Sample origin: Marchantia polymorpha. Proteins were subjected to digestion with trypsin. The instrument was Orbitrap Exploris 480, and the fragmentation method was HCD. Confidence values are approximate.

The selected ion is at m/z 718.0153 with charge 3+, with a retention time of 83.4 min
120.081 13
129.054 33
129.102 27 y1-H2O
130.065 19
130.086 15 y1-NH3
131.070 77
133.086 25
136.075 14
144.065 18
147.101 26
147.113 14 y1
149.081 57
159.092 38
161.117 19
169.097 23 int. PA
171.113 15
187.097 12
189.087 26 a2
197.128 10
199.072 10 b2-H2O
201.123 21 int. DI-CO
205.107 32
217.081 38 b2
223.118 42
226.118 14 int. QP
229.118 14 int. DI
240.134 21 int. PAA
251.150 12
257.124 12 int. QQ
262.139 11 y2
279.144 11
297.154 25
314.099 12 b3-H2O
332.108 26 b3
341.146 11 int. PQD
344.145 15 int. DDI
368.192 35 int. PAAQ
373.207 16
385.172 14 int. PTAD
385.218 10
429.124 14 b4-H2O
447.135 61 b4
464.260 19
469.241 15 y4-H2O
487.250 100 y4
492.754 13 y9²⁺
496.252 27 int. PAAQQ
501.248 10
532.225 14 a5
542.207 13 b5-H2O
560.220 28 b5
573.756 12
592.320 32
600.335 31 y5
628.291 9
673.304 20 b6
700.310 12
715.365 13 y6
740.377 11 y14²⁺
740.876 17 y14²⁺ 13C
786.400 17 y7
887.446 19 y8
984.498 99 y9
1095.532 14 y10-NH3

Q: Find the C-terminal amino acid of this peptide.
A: Lysine, symbol K.

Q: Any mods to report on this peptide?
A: No modification to report.

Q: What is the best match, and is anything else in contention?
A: {"DTDDILPAAQQPTADLPQDK": "secure, 99%"}